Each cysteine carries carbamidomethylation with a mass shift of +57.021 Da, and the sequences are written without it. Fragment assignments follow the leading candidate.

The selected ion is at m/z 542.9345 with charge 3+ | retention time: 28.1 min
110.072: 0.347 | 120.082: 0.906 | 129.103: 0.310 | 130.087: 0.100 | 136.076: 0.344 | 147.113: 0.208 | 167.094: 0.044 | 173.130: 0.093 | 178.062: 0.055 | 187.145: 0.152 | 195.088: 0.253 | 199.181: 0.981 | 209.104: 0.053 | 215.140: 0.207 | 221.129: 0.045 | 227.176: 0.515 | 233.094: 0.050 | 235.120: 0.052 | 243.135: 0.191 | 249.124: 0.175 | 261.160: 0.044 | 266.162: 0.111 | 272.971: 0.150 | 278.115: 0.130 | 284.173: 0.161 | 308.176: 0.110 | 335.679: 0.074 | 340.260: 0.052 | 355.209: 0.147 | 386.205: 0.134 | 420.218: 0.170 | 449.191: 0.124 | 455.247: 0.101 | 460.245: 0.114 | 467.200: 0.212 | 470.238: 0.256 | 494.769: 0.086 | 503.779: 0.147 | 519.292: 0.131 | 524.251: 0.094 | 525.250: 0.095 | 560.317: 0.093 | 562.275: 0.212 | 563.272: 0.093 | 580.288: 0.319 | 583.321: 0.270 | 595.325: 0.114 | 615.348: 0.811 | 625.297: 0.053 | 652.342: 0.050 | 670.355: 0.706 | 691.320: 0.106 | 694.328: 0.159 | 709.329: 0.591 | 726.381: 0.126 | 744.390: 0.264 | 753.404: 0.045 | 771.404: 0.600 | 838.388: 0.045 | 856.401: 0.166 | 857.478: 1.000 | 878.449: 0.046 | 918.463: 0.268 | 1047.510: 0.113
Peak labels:
120.082  immonium F
670.355  y6
771.404  y7
709.329  b7
110.072  immonium H
580.288  b6
129.103  y1-H2O
583.321  y5
918.463  y8
470.238  y4
195.088  b2
562.275  b6-H2O
467.200  b5
147.113  y1
215.140  TI internal
243.135  IE internal
249.124  FT internal
856.401  b8
284.173  y2
187.145  TI-CO internal
355.209  y3
386.205  y7++
449.191  b5-H2O
1047.510  y9
266.162  y2-H2O
691.320  b7-H2O
130.087  y1-NH3
335.679  y6++
209.104  AH internal
652.342  y6-H2O
221.129  FT-CO internal
838.388  b8-H2O
167.094  a2
Potential peptides: {"GHNGTIEFTSLDAHK": "99%"}
Modified residues: none | Precursor error: +1.2 ppm | Cleavages seen: 11 of 14 | Protein: Serine/threonine-protein kinase VRK2 (VRK2, Q86Y07) | Order taken from the database: G1-H2, N3-T5

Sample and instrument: Sample from Homo sapiens. Digestion was done with trypsin. Dissociation method: HCD.